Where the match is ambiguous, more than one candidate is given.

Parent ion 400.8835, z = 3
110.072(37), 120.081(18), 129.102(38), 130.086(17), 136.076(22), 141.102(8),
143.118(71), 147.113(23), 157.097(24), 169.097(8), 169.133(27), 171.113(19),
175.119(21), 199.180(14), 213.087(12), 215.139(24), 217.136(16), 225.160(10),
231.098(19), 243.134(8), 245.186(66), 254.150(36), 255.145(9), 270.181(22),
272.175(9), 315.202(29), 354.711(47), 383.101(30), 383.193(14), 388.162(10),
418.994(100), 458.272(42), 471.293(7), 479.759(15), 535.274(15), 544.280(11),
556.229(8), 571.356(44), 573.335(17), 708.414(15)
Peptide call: LESYHLSVPR (0.99)
Modified residues: none; Theoretical neutral mass: 1199.6299 Da; Precursor mass error: -1.0 ppm; Matched intensity: 34%; Bond coverage: 7 of 9; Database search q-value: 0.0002; Protein's organism: Phaffia rhodozyma; Residues whose order the peaks leave open: S3-Y4, S7-V8
Peak identities:
110.072(37) (immonium H), 120.081(18) (none), 129.102(38) (none), 130.086(17) (none), 136.076(22) (immonium Y), 141.102(8) (none),
143.118(71) (none), 147.113(23) (none), 157.097(24) (none), 169.097(8) (none), 169.133(27) (none), 171.113(19) (none),
175.119(21) (y1+), 199.180(14) (none), 213.087(12) (none), 215.139(24) (a2+), 217.136(16) (none), 225.160(10) (none),
231.098(19) (none), 243.134(8) (b2+), 245.186(66) (none), 254.150(36) (none), 255.145(9) (y2-NH3+), 270.181(22) (none),
272.175(9) (y2+), 315.202(29) (none), 354.711(47) (y6++), 383.101(30) (none), 383.193(14) (none), 388.162(10) (int. SYH),
418.994(100) (none), 458.272(42) (y4+), 471.293(7) (none), 479.759(15) (y8++), 535.274(15) (y9-H2O++), 544.280(11) (y9++),
556.229(8) (none), 571.356(44) (y5+), 573.335(17) (none), 708.414(15) (y6+)

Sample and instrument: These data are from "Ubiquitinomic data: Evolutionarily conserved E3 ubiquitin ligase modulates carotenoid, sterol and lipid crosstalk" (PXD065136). Biological source: Phaffia rhodozyma. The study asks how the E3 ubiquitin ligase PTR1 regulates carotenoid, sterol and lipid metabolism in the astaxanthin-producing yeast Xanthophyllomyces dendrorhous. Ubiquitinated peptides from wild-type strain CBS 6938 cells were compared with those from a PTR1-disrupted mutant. Experimental condition: strain: CBS 6938; genotype: wild type; material: cells; time: 12 h culture; extract: K-ε-GG ubiquitin remnant peptide enrichment. Protease for the digest: trypsin. The measurements used Q Exactive HF-X as the mass spectrometer and HCD for fragmentation.